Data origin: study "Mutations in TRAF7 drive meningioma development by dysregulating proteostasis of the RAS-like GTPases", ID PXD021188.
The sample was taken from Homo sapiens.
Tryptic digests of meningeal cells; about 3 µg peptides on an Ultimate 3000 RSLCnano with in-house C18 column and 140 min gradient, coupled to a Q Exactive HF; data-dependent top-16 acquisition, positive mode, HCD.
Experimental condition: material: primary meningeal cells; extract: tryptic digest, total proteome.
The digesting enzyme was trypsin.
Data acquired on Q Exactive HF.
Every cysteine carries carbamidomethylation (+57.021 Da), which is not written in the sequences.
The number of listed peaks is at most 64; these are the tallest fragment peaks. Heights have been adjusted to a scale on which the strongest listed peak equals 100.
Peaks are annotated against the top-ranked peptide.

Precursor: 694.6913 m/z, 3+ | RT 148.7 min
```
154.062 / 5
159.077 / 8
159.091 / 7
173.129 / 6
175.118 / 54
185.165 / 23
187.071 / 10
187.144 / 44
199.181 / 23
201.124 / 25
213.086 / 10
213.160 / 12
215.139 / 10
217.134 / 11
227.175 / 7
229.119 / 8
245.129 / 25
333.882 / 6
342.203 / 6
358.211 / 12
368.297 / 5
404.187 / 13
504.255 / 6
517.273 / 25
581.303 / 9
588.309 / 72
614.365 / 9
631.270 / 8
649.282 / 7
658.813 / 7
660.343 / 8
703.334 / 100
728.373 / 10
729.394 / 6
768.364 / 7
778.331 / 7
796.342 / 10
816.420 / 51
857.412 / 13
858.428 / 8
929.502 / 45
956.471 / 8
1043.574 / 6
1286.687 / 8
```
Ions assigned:
159.077 internal DA-CO
175.118 y1
187.071 internal DA
187.144 a2
199.181 internal II-CO
201.124 internal LD-CO
215.139 b2
217.134 internal FP-CO
227.175 internal II
229.119 internal LD
245.129 internal FP
342.203 internal ILD
358.211 internal PFI
404.187 y3
517.273 y4
588.309 y5
631.270 b6-H2O
649.282 b6
703.334 y6
778.331 b7-H2O
796.342 b7
816.420 y7
929.502 y8
Best candidate: TLDDGFFPFIILDAINDR, 99%
PTMs: none; Precursor error: +2.5 ppm; Share of listed intensity explained: 76%; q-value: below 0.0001; Organism: Homo sapiens; Measured neutral mass: 2081.052 Da; Order taken from the database: T1-L2, D3-F6, P8-I10, N16-D17